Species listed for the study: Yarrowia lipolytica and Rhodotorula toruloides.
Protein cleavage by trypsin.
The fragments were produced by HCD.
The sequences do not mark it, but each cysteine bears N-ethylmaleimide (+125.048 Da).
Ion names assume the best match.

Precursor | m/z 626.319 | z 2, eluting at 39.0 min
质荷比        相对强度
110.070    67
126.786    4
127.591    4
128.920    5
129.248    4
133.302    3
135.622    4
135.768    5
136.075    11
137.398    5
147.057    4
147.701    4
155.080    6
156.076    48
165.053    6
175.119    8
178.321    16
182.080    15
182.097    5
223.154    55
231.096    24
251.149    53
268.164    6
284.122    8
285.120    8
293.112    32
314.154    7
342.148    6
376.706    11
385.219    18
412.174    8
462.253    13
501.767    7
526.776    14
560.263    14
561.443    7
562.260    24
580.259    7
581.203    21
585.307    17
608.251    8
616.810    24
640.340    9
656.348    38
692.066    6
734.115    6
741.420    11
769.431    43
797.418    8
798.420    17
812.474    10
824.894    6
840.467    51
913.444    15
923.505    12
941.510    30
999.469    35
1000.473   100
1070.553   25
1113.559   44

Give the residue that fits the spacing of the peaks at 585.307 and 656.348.
The interval measures 71.041 and matches alanine (A), residue mass 71.037.

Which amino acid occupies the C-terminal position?
Tyrosine [Y].

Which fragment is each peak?
182.080: y1
412.174: y3
585.307: b5
656.348: b6
769.431: b7
385.219: b7^2
840.467: b8
941.510: b9
1070.553: b10
293.112: y2-H2O
376.706: b7-NH3^2
923.505: b9-H2O
462.253: b9-H2O^2
526.776: b10-H2O^2
812.474: a8
136.075: immonium Y

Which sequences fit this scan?
#1 TRNNVALATEY (very high, 99%)

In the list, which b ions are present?
b5, b6, b7, b8, b9 and b10.

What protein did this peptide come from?
HECT-type E3 ubiquitin transferase (RHTO0S_10e05402g, A0A061B5C4, Rhodotorula toruloides), residues 1372 to 1382; number of other genes with the same peptide: 2.